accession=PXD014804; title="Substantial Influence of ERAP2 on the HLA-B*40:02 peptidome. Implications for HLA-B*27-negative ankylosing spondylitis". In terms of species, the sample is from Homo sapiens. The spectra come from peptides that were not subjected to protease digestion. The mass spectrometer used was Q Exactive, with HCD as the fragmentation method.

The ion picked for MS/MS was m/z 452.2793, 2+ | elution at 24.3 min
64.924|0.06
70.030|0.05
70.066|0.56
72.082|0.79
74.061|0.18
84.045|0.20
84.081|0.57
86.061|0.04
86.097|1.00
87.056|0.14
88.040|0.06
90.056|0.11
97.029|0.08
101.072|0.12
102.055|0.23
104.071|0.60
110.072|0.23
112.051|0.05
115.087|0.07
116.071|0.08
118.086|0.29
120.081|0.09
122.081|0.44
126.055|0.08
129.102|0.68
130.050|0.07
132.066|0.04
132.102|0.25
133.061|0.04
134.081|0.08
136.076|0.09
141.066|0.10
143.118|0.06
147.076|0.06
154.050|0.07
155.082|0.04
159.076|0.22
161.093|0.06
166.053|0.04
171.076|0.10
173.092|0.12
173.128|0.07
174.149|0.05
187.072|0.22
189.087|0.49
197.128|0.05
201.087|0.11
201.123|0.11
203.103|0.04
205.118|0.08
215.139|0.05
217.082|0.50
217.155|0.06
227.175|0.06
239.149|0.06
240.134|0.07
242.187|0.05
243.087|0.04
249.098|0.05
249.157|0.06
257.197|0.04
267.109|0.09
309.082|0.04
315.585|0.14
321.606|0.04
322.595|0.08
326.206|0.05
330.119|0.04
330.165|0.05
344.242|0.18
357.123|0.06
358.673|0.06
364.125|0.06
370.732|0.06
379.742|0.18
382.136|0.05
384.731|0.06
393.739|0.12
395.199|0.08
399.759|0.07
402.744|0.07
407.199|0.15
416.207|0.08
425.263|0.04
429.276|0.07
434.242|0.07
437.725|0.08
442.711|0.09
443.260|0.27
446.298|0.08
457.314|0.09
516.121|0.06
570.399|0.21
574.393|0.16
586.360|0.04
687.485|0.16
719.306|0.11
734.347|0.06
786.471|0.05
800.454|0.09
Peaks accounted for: y(1) 118.09 | y(2) 217.16 | y(4) 446.30 | y(5) 574.39 | y(6)²⁺ 344.24 | b(2) 217.08 | b(3) 330.17 | b(5) 586.36 | b(7) 786.47 | b(7)²⁺ 393.74 | y(4)-NH3²⁺ 215.14 | y(7)-H2O²⁺ 399.76 | b(7)-H2O²⁺ 384.73 | a(2) 189.09 | int KKTV 457.31 | Imm-V 72.08 | Imm-T 74.06 | Imm-E-H2O 84.05 | Imm-K-NH3 84.08 | Imm-L/I 86.10 | Imm-E 102.06
First choice: SEIKKTVV [high, 99%]
Chemical formula: C40H74N10O13; Theoretical neutral mass: 902.5437 Da; Precursor error: +0.4 ppm; Explained intensity: 37%; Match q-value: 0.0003; Residues the ladder does not order: S1-E2